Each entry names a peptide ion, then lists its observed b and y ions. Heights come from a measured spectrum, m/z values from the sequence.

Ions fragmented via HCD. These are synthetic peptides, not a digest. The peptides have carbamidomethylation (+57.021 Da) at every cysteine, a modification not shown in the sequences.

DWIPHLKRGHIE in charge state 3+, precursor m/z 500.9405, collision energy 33
543.812;100[y9²⁺] 302.114;49[b2] 495.286;36[y8²⁺] 600.354;20[y10²⁺]
852.505;12[y7] 739.421;7[y6] 148.060;6[y1] 261.145;4[y2]
989.564;4[y8] 426.756;2[y7²⁺] 611.326;2[y5]

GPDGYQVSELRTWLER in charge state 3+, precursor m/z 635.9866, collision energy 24
876.439;100[y14²⁺] 708.883;87[y11²⁺] 818.926;73[y13²⁺] 644.854;49[y10²⁺]
790.415;44[y12²⁺] 595.320;40[y9²⁺] 270.108;30[b3] 487.283;22[y7²⁺]
155.081;17[b2] 490.193;12[b5] 327.130;11[b4] 551.804;7[y8²⁺]
175.119;6[y1] 618.252;4[b6] 717.320;4[b7] 745.357;3[b13²⁺]
430.741;2[y6²⁺] 601.794;2[b11²⁺] 603.325;2[y4] 704.373;2[y5]
866.420;2[b15²⁺] 933.395;2[b9]

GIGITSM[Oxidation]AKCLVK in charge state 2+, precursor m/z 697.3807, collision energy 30
1053.543;100[y9] 228.134;84[b3] 612.328;82[y11²⁺] 147.113;67[y1]
527.275;45[y9²⁺] 952.495;38[y8] 171.113;34[b2] 519.296;30[y4]
246.181;27[y2] 718.428;26[y6] 341.218;23[b4] 1223.649;22[y11]
1148.580;19[b11] 583.817;15[y10²⁺] 647.391;12[y5] 1035.496;12[b10]
865.463;11[y7] 1247.649;11[b12] 359.265;10[y3] 442.266;8[b5]
476.751;8[y8²⁺] 518.252;4[b10²⁺] 668.870;4[y12²⁺] 529.298;3[b6]
875.466;3[b9]

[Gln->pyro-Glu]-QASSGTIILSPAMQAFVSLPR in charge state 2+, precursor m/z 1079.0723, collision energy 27
1216.651;100[y11] 1303.683;81[y12] 1416.767;46[y13] 741.378;44[b8]
272.172;32[y2] 628.294;31[b7] 1529.851;31[y14] 472.288;24[y4]
515.210;22[b6] 854.462;21[b9] 941.494;13[b10] 385.256;9[y3]
571.356;9[y5] 1048.561;8[y9] 175.119;6[y1] 789.462;6[y7]
917.520;6[y8] 608.829;5[y11²⁺] 718.425;5[y6] 652.345;4[y12²⁺]
1119.598;3[y10] 1642.935;3[y15]

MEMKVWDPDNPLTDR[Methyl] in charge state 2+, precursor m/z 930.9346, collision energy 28
941.469;100[y8] 1242.575;75[y10] 619.294;43[b5] 1056.496;36[y9]
1341.643;36[y11] 920.400;26[b7] 729.389;23[y6] 261.090;22[b2]
800.893;20[y13²⁺] 520.226;17[b4] 805.374;14[b6] 189.135;13[y1]
735.373;12[y12²⁺] 392.131;11[b3] 615.346;3[y5] 1469.738;3[y12]
405.209;2[y3]

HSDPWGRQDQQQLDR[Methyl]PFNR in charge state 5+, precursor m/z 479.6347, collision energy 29
466.259;100[y7²⁺] 530.288;72[y8²⁺] 591.303;52[y14³⁺] 340.125;50[b3]
352.204;44[y5²⁺] 409.717;33[y6²⁺] 540.236;32[b9²⁺] 604.266;30[b10²⁺]
437.178;28[b4] 594.318;21[y9²⁺] 225.098;17[b2] 312.132;16[b5²⁺]
653.330;7[y15³⁺] 668.295;7[b11²⁺]

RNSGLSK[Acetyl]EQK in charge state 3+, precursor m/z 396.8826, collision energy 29
415.205;100[b4] 661.352;44[y5] 147.113;31[y1] 528.289;24[b5]
574.320;17[y4] 404.214;13[y3] 275.171;6[y2] 331.179;5[y5²⁺]
615.321;5[b6] 208.106;3[b4²⁺] 271.151;3[b2]

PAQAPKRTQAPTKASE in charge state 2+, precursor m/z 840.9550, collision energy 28
688.394;100[b13²⁺] 723.912;96[b14²⁺] 767.428;54[b15²⁺] 1049.585;36[b10]
632.325;32[y6] 1313.717;24[y12] 297.156;23[b3] 756.910;21[y14²⁺]
368.193;20[b4] 434.225;12[y4] 792.429;11[y15²⁺] 978.548;9[b9]
692.881;8[y13²⁺] 703.362;8[y7] 1384.754;8[y13] 657.362;5[y12²⁺]
1247.686;5[b12] 624.346;4[b12²⁺] 169.097;3[b2] 525.296;3[b10²⁺]
749.442;3[b7] 1088.569;3[y10] 535.272;2[y5] 573.823;2[b11²⁺]